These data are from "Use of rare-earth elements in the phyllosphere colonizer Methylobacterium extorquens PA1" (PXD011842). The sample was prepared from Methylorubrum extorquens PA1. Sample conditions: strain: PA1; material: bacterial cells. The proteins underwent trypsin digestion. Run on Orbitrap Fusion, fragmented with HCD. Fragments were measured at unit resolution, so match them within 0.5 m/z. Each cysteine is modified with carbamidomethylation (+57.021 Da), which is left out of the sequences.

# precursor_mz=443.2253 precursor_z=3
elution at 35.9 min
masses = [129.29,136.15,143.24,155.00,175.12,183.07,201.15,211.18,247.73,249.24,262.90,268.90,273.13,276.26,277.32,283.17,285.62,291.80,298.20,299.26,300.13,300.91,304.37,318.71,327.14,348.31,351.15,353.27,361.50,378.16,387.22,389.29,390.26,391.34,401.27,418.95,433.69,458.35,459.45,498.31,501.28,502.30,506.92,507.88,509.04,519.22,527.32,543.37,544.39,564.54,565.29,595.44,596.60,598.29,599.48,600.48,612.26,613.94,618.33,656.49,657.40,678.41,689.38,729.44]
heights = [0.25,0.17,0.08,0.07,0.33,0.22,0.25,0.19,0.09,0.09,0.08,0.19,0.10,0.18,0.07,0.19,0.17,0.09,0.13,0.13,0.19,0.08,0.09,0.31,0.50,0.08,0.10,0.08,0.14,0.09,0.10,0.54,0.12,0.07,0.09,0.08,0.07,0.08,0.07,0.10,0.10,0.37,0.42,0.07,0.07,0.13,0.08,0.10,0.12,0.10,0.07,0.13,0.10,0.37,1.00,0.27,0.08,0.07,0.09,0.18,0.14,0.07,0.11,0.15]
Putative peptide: AGTHCAMPLLTR
How sure: 0.99
Mods: only the fixed ones
Precursor error: +0.3 ppm
Intensity explained: 29%
Bonds covered: 7 of 11
Residues the ladder does not order: A1-C5
Peak annotations:
175.12	y1
276.26	y2
389.29	y3
502.30	y4
599.48	y5
401.27	y7(2+)
527.32	b5
598.29	b6
390.26	y3 isotope